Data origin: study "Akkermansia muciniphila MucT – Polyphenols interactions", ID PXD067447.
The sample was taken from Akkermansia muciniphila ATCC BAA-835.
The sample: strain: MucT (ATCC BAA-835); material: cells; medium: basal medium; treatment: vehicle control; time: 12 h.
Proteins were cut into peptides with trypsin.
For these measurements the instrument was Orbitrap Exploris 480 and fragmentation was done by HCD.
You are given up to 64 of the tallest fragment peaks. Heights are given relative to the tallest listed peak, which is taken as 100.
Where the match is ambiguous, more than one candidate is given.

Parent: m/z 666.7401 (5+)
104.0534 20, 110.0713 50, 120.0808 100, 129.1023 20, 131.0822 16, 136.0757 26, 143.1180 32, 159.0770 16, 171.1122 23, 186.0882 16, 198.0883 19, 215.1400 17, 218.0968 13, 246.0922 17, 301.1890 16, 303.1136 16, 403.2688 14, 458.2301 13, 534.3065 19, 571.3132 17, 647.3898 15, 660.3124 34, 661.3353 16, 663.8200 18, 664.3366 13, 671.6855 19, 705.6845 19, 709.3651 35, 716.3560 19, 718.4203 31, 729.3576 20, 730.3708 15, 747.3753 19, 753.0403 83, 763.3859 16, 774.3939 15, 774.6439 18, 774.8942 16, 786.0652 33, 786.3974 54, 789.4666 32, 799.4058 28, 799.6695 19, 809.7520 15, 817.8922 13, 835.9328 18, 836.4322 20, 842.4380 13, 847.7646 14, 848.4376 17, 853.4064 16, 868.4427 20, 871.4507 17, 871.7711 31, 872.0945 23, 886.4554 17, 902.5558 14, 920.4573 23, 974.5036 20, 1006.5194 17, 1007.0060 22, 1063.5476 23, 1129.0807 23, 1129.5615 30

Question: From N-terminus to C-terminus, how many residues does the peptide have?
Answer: Length: 33 residues.

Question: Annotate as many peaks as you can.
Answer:
- 403.2688: y4+
- 534.3065: y5+ +M
- 647.3898: y6+ +I
- 718.4203: y7+ +A
- 789.4666: y8+ +A
- 902.5558: y9+ +L
- 1006.5194: y20++
- 1063.5476: y21++ +N
- 709.3651: y21+++
- 1129.0807: y22++ +M
- 753.0403: y22+++
- 786.0652: y23+++ +V
- 809.7520: y24+++ +A
- 847.7646: y25+++ +N
- 871.4507: y26+++ +A
- 920.4573: y27+++ +F
- 159.0770: b2+ +AS
- 458.2301: b5+ +GLE
- 571.3132: b6+ +L
- 974.5036: b10+
- 129.1023: y1-H2O+
- 198.0883: b3-H2O+
- 131.0822: a2+
- 143.1180: internal GL-CO
- 171.1122: internal GL
- 186.0882: internal AN
- 218.0968: internal MN-CO
- 246.0922: internal MN
- 303.1136: internal MNG
- 104.0534: imm(M)
- 110.0713: imm(H)
- 120.0808: imm(F)
- 786.3974: y23+++ isotope

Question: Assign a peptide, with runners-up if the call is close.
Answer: ASGLELFANAVMNGGGLKDHSNDELAAIMAGKK
Conf.: confident, 99%

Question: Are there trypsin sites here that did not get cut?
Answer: The chain stayed uncut after K18 and K32, which makes 2.

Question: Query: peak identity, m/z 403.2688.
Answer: The ion observed at m/z 403.2688 is y4+. It represents the last 4 residues (AGKK), charge 1+.